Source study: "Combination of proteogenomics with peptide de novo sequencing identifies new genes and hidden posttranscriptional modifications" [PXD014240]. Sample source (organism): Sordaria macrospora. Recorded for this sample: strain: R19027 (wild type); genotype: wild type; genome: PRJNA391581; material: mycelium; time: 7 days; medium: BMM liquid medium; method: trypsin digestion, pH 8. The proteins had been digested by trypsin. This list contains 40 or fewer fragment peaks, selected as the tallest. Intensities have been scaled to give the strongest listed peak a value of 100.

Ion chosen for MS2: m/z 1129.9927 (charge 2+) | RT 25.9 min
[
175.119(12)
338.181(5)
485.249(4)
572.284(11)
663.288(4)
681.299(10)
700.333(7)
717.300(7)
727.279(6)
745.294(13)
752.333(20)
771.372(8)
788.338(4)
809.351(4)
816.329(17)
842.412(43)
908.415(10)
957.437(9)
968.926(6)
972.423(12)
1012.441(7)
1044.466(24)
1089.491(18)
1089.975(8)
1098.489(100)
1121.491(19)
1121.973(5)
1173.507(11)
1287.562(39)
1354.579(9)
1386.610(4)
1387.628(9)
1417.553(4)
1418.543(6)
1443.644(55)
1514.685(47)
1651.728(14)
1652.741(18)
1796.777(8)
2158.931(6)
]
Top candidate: ATSGM[+15.9949]GSHAGVNESDAAQSFYR, almost certain
PTMs: oxidation on M5
Elemental formula: C92H139N29O36S
Organism: Sordaria macrospora
Order taken from the database: A1-S7
Peak identities: 175.119: y1 | 338.181: y2 | 485.249: y3 | 572.284: y4 | 700.333: y5 | 717.300: a8 | 727.279: b8-H2O | 745.294: b8 | 752.333: b9-CH4SO | 771.372: y6 | 788.338: a9 | 809.351: b10-CH4SO | 816.329: b9 | 842.412: y7 | 908.415: b11-CH4SO | 957.437: y8 | 972.423: b11 | 1044.466: y9 | 1121.491: precursor-NH3^2+ | 1173.507: y10 | 1287.562: y11 | 1386.610: y12 | 1417.553: b15 | 1443.644: y13 | 1514.685: y14 | 1651.728: y15 | 1652.741: y15 13C